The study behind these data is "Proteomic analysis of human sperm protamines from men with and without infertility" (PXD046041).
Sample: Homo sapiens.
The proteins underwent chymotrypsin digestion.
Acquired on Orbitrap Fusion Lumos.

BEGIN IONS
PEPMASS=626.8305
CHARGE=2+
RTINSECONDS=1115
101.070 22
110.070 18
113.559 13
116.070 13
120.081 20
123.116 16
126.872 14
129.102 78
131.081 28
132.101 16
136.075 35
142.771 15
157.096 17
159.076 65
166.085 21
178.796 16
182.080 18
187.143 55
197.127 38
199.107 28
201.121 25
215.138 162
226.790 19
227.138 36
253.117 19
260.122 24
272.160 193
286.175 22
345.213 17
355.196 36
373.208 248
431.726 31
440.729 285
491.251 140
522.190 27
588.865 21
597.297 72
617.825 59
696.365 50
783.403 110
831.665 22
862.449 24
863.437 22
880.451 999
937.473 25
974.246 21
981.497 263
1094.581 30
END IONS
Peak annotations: {"Imm-F": 120.081, "a2": 131.081, "b2": 159.076, "y1": 166.085, "internal IT-CO": 187.143, "internal IT-H2O": 197.127, "internal TP": 199.107, "internal IT": 215.138, "y2": 253.117, "b3": 272.160, "internal AIT": 286.175, "a4": 345.213, "b4-H2O": 355.196, "b4": 373.208, "y8-H2O^2+": 431.726, "y8^2+": 440.729, "y9^2+": 491.251, "y5": 597.297, "precursor-H2O^2+": 617.825, "y6": 696.365, "y7": 783.403, "y8": 880.451, "y9": 981.497, "y10": 1094.581}
Candidates, best first:
- SAITPSVSRTSF: almost certain
Mods: none
Calculated mass: 1251.6459 Da
Precursor error: +0.4 ppm
Explained intensity: 84%
Bond coverage: 8 of 11
Protein match: Keratin, type II cytoskeletal 5 (KRT5, P13647)
Location: 21-32
Taxon: Homo sapiens